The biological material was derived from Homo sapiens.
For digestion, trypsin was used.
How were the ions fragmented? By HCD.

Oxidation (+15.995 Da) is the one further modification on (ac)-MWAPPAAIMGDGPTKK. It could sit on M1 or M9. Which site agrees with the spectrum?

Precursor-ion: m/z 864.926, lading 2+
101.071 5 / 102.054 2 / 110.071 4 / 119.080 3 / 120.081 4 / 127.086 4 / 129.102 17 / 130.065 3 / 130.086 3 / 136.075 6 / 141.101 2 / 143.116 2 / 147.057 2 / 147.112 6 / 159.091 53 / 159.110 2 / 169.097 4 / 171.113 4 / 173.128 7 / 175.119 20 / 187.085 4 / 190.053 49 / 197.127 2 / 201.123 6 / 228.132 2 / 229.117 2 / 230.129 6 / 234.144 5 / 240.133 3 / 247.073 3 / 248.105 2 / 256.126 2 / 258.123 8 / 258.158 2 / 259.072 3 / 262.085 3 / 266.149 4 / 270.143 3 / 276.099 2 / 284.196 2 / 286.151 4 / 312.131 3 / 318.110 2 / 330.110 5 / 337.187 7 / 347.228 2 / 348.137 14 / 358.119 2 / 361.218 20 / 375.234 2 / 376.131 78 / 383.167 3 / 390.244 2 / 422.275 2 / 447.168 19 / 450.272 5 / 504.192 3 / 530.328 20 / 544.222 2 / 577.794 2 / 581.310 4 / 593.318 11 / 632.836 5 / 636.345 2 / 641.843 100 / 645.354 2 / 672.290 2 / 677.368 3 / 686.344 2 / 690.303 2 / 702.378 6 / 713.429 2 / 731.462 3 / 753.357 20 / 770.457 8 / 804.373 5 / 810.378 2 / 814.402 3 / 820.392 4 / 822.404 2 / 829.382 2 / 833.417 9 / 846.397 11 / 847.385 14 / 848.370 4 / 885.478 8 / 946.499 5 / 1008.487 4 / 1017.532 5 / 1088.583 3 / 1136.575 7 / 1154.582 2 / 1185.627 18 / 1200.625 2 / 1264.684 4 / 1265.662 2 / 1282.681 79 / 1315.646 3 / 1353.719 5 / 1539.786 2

Evidence: b(2) at 376.131, y(13)++ at 641.843 and y(13) at 1282.681. Fits M1. Does not fit M9. Answer: M1 ((ac)-M(ox)WAPPAAIMGDGPTKK).

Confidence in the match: very high
Ion assignments:
| m/z | ion |
|---|---|
| 129.10 | y(1)-H2O |
| 130.09 | y(1)-NH3 |
| 141.10 | internal AP-CO |
| 147.11 | y(1) |
| 159.09 | imm(W) |
| 169.10 | internal AP |
| 190.05 | b(1) |
| 230.13 | internal WA-CO |
| 240.13 | internal PAA |
| 256.13 | internal GPT |
| 258.12 | internal WA |
| 266.15 | internal APP |
| 312.13 | b(2)-CH4SO |
| 337.19 | internal APPA |
| 348.14 | a(2) |
| 358.12 | b(2)-H2O |
| 376.13 | b(2) |
| 447.17 | b(3) |
| 450.27 | internal PPAAI |
| 530.33 | y(5) |
| 544.22 | b(4) |
| 581.31 | internal PPAAIM |
| 593.32 | y(12)++ |
| 632.84 | y(13)-H2O++ |
| 641.84 | y(13)++ |
| 645.35 | y(6) |
| 677.37 | y(14)++ |
| 702.38 | y(7) |
| 833.42 | y(8) |
| 946.50 | y(9) |
| 1017.53 | y(10) |
| 1088.58 | y(11) |
| 1185.63 | y(12) |
| 1265.66 | y(13)-NH3 |
| 1282.68 | y(13) |
| 1353.72 | y(14) |
| 1539.79 | y(15) |